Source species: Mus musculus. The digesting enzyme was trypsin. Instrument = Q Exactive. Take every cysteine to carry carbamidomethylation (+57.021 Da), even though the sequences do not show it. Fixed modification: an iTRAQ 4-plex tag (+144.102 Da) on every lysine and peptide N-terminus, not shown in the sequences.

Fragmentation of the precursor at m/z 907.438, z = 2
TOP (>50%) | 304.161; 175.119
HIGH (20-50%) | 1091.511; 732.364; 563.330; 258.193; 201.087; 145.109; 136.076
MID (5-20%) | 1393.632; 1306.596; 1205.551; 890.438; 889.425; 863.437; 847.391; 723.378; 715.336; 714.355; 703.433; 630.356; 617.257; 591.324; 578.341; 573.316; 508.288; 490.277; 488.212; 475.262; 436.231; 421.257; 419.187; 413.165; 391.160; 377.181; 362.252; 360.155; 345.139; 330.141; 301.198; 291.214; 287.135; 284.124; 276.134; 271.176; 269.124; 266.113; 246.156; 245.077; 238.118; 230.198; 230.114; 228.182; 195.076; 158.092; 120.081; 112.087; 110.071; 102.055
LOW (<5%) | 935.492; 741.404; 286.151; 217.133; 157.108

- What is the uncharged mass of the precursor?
  (m/z − 1.00728) × 2 = 1812.861 Da.

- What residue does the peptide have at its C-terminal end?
  R, arginine.

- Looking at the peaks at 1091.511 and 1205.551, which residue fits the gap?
  A gap of 114.040 fits asparagine (N), residue mass 114.043.

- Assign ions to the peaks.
  175.119: y1; 145.109: intact tag; 732.364: y6; 258.193: b1; 1091.511: y9; 136.076: immonium Y; 158.092: y1-NH3; 475.262: y4; 230.198: a1; 360.155: int. PFD; 490.277: b3-H2O; 120.081: immonium F; 102.055: immonium E; 723.378: b5; 391.160: int. FDQ; 246.156: y2; 1205.551: y10; 847.391: y7; 421.257: b2; 112.087: immonium R-NH3; 591.324: b4-H2O; 714.355: y6-H2O; 1306.596: y11; 1393.632: y12; 617.257: int. PFDQE; 715.336: y6-NH3; 508.288: b3; 488.212: int. PFDQ; 157.108: y1-H2O

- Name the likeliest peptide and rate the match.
  LYSTNPFDQETQAR, 0.90

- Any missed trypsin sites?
  No, none.